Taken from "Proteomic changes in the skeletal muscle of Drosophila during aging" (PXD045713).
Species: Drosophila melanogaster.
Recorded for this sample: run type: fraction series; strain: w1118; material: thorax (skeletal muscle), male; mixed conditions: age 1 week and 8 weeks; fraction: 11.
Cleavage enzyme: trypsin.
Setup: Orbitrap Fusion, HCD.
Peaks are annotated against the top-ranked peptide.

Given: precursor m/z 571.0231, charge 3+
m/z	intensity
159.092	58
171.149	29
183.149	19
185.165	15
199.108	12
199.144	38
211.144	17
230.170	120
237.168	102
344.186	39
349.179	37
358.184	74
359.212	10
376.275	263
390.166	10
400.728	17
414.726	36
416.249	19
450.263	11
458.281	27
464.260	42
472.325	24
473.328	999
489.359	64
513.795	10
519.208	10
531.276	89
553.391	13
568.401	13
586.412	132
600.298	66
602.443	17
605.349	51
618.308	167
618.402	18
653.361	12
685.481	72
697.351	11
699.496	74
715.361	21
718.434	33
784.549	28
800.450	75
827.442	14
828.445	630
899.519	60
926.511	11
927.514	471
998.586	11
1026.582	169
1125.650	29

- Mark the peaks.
  - 376.275: y1+ +K(+229.16)
- 473.328: y2+ +P
- 237.168: y2++
- 586.412: y3+ +L
- 685.481: y4+ +V
- 784.549: y5+ +V
- 416.249: b1+ +(+229.16)-W
- 531.276: b2+ +D
- 618.308: b3+ +S
- 715.361: b4+ +P
- 828.445: b5+ +L
- 927.514: b6+ +V
- 1026.582: b7+ +V
- 1125.650: b8+ +V
- 568.401: y3-H2O+
- 600.298: b3-H2O+
- 697.351: b4-H2O+
- 800.450: a5+
- 899.519: a6+
- 998.586: a7+
- 171.149: VV-CO internal
- 183.149: PL-CO internal
- 199.144: VV internal
- 211.144: PL internal
- 159.092: imm(W)
- 230.170: intact tag

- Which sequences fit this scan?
  (+229.16)-WDSPLVVVLPK(+229.16)
Match confidence: 0.99

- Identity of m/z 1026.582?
  Ion b7+ is the peak at m/z 1026.582: the first 7 residues (WDSPLVV), charge 1+.